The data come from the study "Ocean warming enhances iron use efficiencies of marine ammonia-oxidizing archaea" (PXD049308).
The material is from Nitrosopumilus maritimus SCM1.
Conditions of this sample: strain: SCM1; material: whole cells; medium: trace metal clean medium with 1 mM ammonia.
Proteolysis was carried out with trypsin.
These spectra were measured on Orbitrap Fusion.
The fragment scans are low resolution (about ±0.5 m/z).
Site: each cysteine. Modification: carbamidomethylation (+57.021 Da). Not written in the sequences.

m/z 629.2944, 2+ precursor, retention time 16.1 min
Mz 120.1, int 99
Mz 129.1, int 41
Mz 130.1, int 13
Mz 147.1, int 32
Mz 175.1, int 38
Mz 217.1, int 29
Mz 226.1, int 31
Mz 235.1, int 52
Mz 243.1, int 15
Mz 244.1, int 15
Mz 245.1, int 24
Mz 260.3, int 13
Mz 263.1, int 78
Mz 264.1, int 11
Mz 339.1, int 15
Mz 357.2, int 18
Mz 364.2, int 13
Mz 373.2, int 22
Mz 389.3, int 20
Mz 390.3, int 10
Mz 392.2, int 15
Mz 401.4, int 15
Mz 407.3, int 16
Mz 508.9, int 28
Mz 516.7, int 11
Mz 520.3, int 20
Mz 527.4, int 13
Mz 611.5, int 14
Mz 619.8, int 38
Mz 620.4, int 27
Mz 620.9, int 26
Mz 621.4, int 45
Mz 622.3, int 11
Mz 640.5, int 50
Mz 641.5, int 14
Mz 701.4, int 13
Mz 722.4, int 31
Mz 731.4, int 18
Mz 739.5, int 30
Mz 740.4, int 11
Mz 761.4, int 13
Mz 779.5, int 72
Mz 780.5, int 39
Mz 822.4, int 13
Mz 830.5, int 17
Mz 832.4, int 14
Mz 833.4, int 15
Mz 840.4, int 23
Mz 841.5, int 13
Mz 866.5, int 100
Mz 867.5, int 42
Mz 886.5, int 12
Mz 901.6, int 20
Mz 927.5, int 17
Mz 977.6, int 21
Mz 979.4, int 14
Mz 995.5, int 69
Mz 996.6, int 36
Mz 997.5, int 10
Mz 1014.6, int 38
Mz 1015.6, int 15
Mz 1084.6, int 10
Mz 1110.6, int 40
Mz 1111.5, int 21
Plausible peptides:
* FDESGTTMTIR 0.99
PTMs: none
Theoretical neutral mass: 1256.5707 Da
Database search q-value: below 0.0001
Protein: Peptidase (Nmar_1644, A9A1M5)
Protein positions: 216-226
Organism: Nitrosopumilus maritimus
Neutral mass: 1256.574 Da
Residues the ladder does not order: T9-I10
Ion assignments:
ion	m/z
y8+	866.5
b2+	263.1
y7+	779.5
y9+	995.5
a2+	235.1
y5+	621.4
y8+ 13C	867.5
y10+	1110.6
y7+ 13C	780.5
precursor-H2O++	619.8
y1+	175.1
y9+ 13C	996.6
y6+	722.4
b2-H2O+	245.1
y10+ 13C	1111.5
y3+	389.3
y4+	520.3
b3+	392.2
a3+	364.2
y7-H2O+	761.4
y5+ 13C	622.3